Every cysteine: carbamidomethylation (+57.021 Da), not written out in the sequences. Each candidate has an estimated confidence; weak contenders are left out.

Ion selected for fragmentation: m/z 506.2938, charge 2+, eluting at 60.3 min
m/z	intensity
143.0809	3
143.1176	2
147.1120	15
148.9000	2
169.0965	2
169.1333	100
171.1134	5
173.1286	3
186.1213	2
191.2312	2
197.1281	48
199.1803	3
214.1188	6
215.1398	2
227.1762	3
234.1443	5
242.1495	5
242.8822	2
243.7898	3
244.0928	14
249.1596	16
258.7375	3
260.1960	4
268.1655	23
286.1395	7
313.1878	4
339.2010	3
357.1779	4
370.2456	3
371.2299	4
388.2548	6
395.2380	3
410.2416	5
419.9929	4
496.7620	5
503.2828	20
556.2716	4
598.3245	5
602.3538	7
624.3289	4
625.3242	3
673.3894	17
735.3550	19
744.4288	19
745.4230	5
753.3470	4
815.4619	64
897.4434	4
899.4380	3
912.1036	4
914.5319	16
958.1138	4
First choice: PVAAAVDQIK
Probability correct: 99%
PTMs: none
Elemental formula: C45H78N12O14
Calculated mass: 1010.5760 Da
Share of listed intensity explained: 81%
Cleavages seen: 9 of 9
Source protein: Uncharacterized protein (Bd0095, Q6MRI4)
Protein's organism: Bdellovibrio bacteriovorus
Measured neutral mass: 1010.573 Da
Order taken from the database: none
Peak identities: [(147.1120, "y1+"), (260.1960, "y2+"), (388.2548, "y3+"), (503.2828, "y4+"), (602.3538, "y5+"), (673.3894, "y6+"), (744.4288, "y7+"), (815.4619, "y8+"), (914.5319, "y9+"), (197.1281, "b2+"), (268.1655, "b3+"), (339.2010, "b4+"), (410.2416, "b5+"), (624.3289, "b7+"), (370.2456, "y3-H2O+"), (371.2299, "y3-NH3+"), (735.3550, "b8-NH3+"), (169.1333, "a2+"), (143.0809, "AA internal"), (143.1176, "VA-CO internal"), (171.1134, "VA internal"), (214.1188, "AAA internal"), (242.1495, "QI internal"), (244.0928, "DQ internal"), (286.1395, "AVD internal"), (313.1878, "VAAA internal"), (357.1779, "DQI internal")]

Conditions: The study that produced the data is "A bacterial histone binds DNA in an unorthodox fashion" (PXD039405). Recorded for this sample: organism: Bdellovibrio bacteriovorus; material: cells; extract: whole cell extract; method: Q Exactive, HCD, 120 min gradient. Proteins were cut into peptides with trypsin. Method used for fragmentation: HCD.